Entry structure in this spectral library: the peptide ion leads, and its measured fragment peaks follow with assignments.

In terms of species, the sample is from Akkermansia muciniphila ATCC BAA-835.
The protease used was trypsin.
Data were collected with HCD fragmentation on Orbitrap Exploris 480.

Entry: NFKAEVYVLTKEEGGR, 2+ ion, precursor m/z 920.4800
* [102.275, 4.7]
* [102.284, 26.1]
* [102.330, 5.7]
* [102.340, 28.8]
* [102.396, 9.6]
* [129.102, 22.6]
* [173.128, 4.8]
* [175.119, 9.2] = y1+
* [232.140, 100.0] = y2+
* [234.123, 14.8] = a2+
* [260.143, 3.4]
* [262.117, 8.4] = b2+
* [289.162, 4.2] = y3+
* [315.167, 7.8]
* [360.236, 4.4]
* [373.188, 3.7] = b3-NH3+
* [418.205, 3.7] = y4+
* [428.250, 5.5] = KAEV internal
* [432.230, 4.3]
* [442.266, 4.7]
* [443.243, 3.6] = b4-H2O+
* [461.250, 10.2] = b4+
* [517.316, 3.8]
* [545.315, 10.4]
* [547.248, 3.6] = y5+
* [590.288, 8.2] = b5+
* [648.376, 8.1]
* [658.348, 8.5]
* [675.343, 4.5] = y6+
* [689.365, 9.4] = b6+
* [776.389, 9.3] = y7+
* [789.924, 13.3] = y14++
* [790.429, 14.9] = y14++ isotope
* [790.951, 6.2]
* [852.428, 4.5] = b7+
* [853.795, 3.5]
* [863.962, 4.2]
* [889.476, 14.9] = y8+
* [898.517, 16.4]
* [903.482, 4.6]
* [911.518, 23.7]
* [912.013, 43.5]
* [951.498, 4.2] = b8+
* [952.507, 4.5] = b8+ isotope
* [988.545, 11.6] = y9+
* [1017.049, 4.2]
* [1047.572, 3.8]
* [1064.604, 3.5]
* [1109.563, 7.7]
* [1110.557, 7.7]
* [1139.641, 3.5]
* [1151.607, 28.7] = y10+
* [1166.613, 9.8]
* [1182.693, 4.3]
* [1235.714, 4.2]
* [1250.672, 12.2] = y11+
* [1277.726, 3.7]
* [1278.719, 18.7]
* [1280.167, 3.4]
* [1295.734, 10.0]
* [1379.724, 13.0] = y12+
* [1450.758, 19.4] = y13+
* [1578.848, 3.4] = y14+
* [1608.914, 43.6]
Reliability: probable, 90%

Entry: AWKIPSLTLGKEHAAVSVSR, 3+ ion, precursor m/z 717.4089
* [129.102, 33.2]
* [132.081, 1.8]
* [136.076, 9.1]
* [175.119, 3.9] = y1+
* [185.092, 1.2] = PS internal
* [187.087, 3.3]
* [197.164, 1.5]
* [230.129, 5.4] = a2+
* [258.123, 8.8] = b2+
* [265.118, 5.4]
* [280.166, 1.4]
* [293.113, 4.2]
* [315.181, 2.3] = WK internal
* [381.213, 2.2]
* [386.218, 6.5] = b3+
* [399.224, 2.4] = PSLT internal
* [448.250, 2.8] = y4+
* [456.258, 1.7]
* [471.308, 1.8] = a4+
* [481.292, 4.3] = b4-H2O+
* [489.241, 1.2]
* [494.296, 1.8]
* [499.302, 21.9] = b4+
* [504.276, 1.4]
* [512.311, 1.7] = PSLTL internal
* [545.787, 1.8]
* [547.318, 1.6] = y5+
* [550.322, 3.3]
* [551.310, 3.9]
* [570.810, 2.3] = y11++
* [605.323, 3.7]
* [618.358, 4.0] = y6+
* [627.352, 2.1] = y12++
* [631.701, 2.4] = y18+++
* [677.875, 4.5] = y13++
* [689.392, 4.4] = y7+
* [697.424, 1.6]
* [700.353, 1.8]
* [708.379, 1.2]
* [708.878, 1.3]
* [709.369, 1.6]
* [719.412, 3.2]
* [734.418, 2.4] = y14++
* [777.934, 4.8] = y15++
* [808.454, 1.6]
* [817.454, 5.1] = y16-H2O++
* [826.301, 1.6]
* [826.459, 100.0] = y8+
* [847.451, 3.2]
* [848.455, 4.2]
* [874.500, 1.3]
* [883.003, 18.5] = y17++
* [947.050, 7.9] = y18++
* [955.496, 6.8] = y9+
* [963.519, 1.3]
* [976.494, 2.5]
* [977.494, 5.8]
* [1034.562, 1.3]
* [1083.587, 2.6] = y10+
* [1106.578, 1.2]
* [1140.597, 12.7]
* [1204.680, 1.3]
* [1253.697, 3.5] = y12+
* [1354.741, 2.3] = y13+
Reliability: secure, 99%

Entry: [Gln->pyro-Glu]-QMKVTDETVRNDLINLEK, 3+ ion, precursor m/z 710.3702
* [101.071, 7.4] = immonium Q
* [102.055, 9.5] = immonium E
* [104.016, 6.6]
* [110.071, 13.6]
* [120.081, 12.2]
* [129.102, 100.0] = y1-H2O+
* [130.086, 14.0] = y1-NH3+
* [136.076, 14.0]
* [143.081, 7.4]
* [147.059, 9.2]
* [147.113, 24.1] = y1+
* [157.134, 5.2]
* [167.081, 4.8]
* [175.119, 7.4]
* [187.144, 9.7]
* [191.084, 5.3]
* [213.086, 5.2]
* [218.096, 5.2]
* [240.135, 6.7]
* [246.091, 6.5]
* [258.144, 10.0] = y2-H2O+
* [276.156, 9.5] = y2+
* [371.174, 4.8] = b3+
* [374.148, 15.2]
* [389.241, 7.0] = y3+
* [442.246, 15.7] = a4+
* [452.232, 8.0] = b4-H2O+
* [470.243, 33.1] = b4+
* [503.281, 8.8] = y4+
* [629.676, 7.6] = y16+++
* [638.361, 5.7]
* [657.877, 5.6] = y11++
* [658.368, 5.9]
* [686.325, 5.8] = b6+
* [695.370, 10.1]
* [700.827, 17.5] = b12++
* [704.363, 9.8] = p-H2O+++
* [705.383, 7.1]
* [706.375, 8.1]
* [722.396, 15.5] = y12++
* [743.373, 7.5]
* [757.372, 16.0] = b13++
* [779.906, 14.6] = y13++
* [803.490, 6.3]
* [812.461, 9.9]
* [813.913, 8.8] = b14++
* [820.450, 8.4]
* [820.947, 19.9]
* [821.449, 28.9]
* [822.421, 5.6]
* [830.432, 74.7] = y14++
* [870.936, 24.9] = b15++
* [877.480, 7.3]
* [879.966, 38.5] = y15++
* [882.716, 6.6]
* [882.967, 5.8]
* [913.480, 7.4]
* [922.483, 5.1]
* [944.520, 5.6]
* [945.519, 8.3]
* [986.508, 5.8]
* [1022.514, 7.1]
* [1157.578, 6.6]
* [1271.621, 5.5]
Reliability: secure, 99%